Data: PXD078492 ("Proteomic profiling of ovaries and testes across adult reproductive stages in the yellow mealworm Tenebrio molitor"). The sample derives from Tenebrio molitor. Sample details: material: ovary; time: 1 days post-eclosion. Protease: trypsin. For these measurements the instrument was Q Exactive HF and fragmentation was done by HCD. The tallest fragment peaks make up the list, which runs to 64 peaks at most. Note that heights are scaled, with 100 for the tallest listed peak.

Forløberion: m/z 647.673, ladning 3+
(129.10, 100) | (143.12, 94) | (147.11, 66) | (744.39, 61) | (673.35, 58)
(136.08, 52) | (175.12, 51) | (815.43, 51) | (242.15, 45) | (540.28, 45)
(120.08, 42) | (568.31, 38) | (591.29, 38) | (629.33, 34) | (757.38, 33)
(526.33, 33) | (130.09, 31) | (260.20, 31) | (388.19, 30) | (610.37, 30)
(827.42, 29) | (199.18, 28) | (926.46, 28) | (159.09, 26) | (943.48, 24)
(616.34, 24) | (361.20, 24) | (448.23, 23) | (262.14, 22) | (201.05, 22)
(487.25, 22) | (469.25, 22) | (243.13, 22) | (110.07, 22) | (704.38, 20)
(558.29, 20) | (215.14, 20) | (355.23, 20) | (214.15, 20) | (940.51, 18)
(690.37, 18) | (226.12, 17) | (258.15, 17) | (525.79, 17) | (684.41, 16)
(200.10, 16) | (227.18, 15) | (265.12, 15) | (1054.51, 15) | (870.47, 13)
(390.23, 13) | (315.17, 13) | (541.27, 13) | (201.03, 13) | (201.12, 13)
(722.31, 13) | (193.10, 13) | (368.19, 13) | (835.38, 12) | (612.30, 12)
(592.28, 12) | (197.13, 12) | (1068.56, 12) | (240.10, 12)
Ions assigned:
- y1 +K, 147.11
- y4 +ATA, 390.23
- y6 +PE, 616.34
- y7 +G, 673.35
- y8 +A, 744.39
- y9 +A, 815.43
- y10 +Q, 943.48
- b2 +(cam)-LS, 258.15
- b4 +QT, 487.25
- b5 +A, 558.29
- b6 +A, 629.33
- b7 +Q, 757.38
- b8 +L, 870.47
- y1-H2O, 129.10
- y1-NH3, 130.09
- y2-NH3, 201.12
- y10-NH3, 926.46
- y11-NH3, 1054.51
- b3-H2O, 368.19
- b4-H2O, 469.25
- b5-H2O, 540.28
- b6-NH3, 612.30
- a1, 143.12
- internal-AQ, 200.10
- internal-QL-CO, 214.15
- internal-AGP, 226.12
- internal-QL, 242.15
- internal-SQTA, 388.19
What it could be:
  (cam)-LSQTAAQLQQAAGPEATAK, 0.65